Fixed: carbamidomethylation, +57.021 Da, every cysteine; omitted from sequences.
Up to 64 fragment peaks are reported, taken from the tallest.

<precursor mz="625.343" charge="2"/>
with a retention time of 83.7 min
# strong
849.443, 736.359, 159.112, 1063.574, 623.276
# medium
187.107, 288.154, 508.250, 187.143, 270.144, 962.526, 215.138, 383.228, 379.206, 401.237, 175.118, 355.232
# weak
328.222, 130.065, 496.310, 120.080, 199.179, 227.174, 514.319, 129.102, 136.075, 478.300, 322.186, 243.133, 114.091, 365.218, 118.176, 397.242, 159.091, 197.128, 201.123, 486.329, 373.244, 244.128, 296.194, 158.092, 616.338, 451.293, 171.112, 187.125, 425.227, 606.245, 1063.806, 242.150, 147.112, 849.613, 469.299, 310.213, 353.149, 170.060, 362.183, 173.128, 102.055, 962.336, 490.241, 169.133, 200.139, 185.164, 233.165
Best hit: SVTLLLDEGFR
Assignment confidence: 99%
Other possibilities: nothing close
PTMs: none | Calculated mass: 1248.6714 Da | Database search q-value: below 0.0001 | Measured neutral mass: 1248.671 Da | Order not shown by the fragments: S1-V2
Ion assignments:
849.44  y7
736.36  y6
159.11  a2
1063.57  y9
623.28  y5
187.11  b2
288.15  b3
508.25  y4
187.14  TL-CO internal
270.14  b3-H2O
962.53  y8
215.14  TL internal
383.23  b4-H2O
379.21  y3
401.24  b4
175.12  y1
328.22  TLL internal
496.31  b5-H2O
120.08  F immonium
199.18  LL-CO internal
227.17  LL internal
514.32  b5
322.19  y2
197.13  TL-H2O internal
201.12  VT internal
486.33  a5
373.24  a4
158.09  y1-NH3
616.34  precursor-H2O++
425.23  y7++
606.25  y5-NH3
310.21  TLL-H2O internal
362.18  y3-NH3
173.13  VT-CO internal
102.06  E immonium
490.24  y4-H2O

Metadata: The sample under study is from Marchantia polymorpha. Sample details: run type: fraction series; material: thallus with rhizoids; pooled conditions: Tak-1, Tak-2, Mpfer-1, Mpmri-1; extract: strong cation exchange fractionation; fraction: SCX fraction 8. The proteins were cleaved with trypsin. Which instrument and fragmentation? Q Exactive Plus and HCD.